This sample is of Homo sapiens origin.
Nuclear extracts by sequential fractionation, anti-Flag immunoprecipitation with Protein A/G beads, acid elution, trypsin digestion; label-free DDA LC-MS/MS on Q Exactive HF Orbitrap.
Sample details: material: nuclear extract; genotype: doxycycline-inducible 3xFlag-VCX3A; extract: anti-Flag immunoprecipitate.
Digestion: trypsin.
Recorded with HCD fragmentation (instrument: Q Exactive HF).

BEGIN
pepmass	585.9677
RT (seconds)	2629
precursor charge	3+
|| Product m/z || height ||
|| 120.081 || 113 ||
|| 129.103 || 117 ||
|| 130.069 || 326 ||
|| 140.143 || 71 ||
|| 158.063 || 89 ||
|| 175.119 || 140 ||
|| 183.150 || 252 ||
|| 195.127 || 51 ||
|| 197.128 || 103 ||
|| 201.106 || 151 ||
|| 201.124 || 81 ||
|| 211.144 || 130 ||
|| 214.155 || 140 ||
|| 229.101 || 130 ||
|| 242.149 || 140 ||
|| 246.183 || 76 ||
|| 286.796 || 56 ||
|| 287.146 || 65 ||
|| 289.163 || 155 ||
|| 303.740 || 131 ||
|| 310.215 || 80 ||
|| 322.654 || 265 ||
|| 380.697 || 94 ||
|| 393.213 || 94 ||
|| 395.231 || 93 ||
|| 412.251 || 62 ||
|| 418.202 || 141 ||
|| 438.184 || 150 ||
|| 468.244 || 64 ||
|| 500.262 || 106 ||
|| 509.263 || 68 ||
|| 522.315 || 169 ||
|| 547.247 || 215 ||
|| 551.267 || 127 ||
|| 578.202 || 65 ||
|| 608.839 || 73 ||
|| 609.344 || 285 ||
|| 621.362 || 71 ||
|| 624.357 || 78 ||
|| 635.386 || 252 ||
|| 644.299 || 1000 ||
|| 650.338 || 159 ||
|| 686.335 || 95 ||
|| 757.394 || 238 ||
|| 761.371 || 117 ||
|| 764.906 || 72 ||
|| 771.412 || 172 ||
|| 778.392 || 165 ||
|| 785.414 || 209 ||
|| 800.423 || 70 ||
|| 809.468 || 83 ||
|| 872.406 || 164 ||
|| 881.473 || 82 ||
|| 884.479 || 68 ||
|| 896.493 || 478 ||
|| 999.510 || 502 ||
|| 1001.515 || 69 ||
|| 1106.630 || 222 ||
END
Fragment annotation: imm. F 120.081; a1 130.069; b1 158.063; y1 175.119; LP-28 internal 183.150; a2 201.106; LP internal 211.144; b2 229.101; y2 289.163; y5^2 322.654; b7^2 393.213; y3 418.202; PGVVD internal 468.244; b9^2 500.262; y4 547.247; y5 644.299; b6 686.335; y6 757.394; b7 785.414; y7 872.406; b8 884.479; b9 999.510
Sequence: [+26.0157]-MAFRPGVVDLPEENR (confidence 85%)
Monoisotopic mass: 1754.8774 Da; Precursor error: +2.2 ppm; Explained intensity: 51%; Bonds covered: 11 of 14; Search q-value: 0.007